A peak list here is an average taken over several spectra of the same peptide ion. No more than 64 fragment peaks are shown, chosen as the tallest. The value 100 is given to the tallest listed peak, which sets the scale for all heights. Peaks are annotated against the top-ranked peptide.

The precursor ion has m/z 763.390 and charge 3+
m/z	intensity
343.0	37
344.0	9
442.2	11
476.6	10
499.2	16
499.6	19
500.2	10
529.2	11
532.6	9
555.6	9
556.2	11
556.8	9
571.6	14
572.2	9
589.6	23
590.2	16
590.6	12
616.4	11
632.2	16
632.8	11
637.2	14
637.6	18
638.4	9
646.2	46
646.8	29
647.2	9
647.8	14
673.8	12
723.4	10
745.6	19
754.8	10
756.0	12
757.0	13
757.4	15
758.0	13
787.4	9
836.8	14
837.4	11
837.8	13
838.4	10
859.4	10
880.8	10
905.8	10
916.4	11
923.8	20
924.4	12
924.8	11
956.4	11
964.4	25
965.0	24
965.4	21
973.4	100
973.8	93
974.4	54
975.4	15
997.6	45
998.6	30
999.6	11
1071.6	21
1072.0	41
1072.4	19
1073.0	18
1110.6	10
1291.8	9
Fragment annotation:
m/z 343.0: y3
m/z 442.2: y4
m/z 529.2: y5
m/z 616.4: y6
m/z 997.6: y10
m/z 499.6: y10++
m/z 1110.6: y11
m/z 556.2: y11++
m/z 646.2: b11++
m/z 787.4: b14++
m/z 836.8: b15++
m/z 880.8: b16++
m/z 923.8: b17++
m/z 973.4: b18++
m/z 1072.0: b20++
m/z 723.4: b13++ or a6
m/z 757.4: precursor-H2O+++
m/z 998.6: y10 iso1
Proposed peptides:
- HEYSSFEAQVLPGQVSSVPVK, firm
Mods: none; Theoretical neutral mass: 2287.1485 Da; Bond coverage: 8 of 20; Residues whose order the peaks leave open: H1-V10, P12-Q14, P19-V20

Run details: Organism of origin: Danio rerio. Fragmentation type: CID. Low-resolution MS/MS; allow 0.5 m/z on fragment masses.